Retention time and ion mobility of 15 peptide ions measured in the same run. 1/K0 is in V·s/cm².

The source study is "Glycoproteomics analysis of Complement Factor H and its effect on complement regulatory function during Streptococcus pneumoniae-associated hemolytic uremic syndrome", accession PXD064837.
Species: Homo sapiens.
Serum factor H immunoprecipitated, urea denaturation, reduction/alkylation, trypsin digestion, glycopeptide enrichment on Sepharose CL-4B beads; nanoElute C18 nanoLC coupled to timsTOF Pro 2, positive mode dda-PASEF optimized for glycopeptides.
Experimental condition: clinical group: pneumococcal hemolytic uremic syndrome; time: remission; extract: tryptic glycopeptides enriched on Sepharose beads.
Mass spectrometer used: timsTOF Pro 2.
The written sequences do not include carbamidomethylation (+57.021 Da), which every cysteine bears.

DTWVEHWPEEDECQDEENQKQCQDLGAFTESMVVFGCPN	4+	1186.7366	18.9	1.000
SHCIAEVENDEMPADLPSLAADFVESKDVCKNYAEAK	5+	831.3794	17.9	1.051
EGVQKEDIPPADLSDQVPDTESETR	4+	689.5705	11.5	0.859
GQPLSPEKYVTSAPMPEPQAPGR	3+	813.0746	13.1	0.925
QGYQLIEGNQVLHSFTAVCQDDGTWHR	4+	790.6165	16.6	1.031
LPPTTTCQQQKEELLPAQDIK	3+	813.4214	12.2	0.936
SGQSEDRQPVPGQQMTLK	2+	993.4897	9.4	1.107
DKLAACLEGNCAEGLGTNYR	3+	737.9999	12.1	0.936
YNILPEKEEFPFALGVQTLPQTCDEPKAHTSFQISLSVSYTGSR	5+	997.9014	19.1	1.111
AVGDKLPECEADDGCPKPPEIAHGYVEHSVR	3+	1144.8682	11.0	1.128
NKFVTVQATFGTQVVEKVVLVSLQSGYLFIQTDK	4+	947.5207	26.2	0.986
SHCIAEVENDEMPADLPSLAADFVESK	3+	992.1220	19.4	1.023
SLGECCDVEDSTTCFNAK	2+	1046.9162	10.6	1.147
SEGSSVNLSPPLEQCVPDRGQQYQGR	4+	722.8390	12.3	0.962
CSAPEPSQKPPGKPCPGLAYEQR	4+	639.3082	8.9	0.888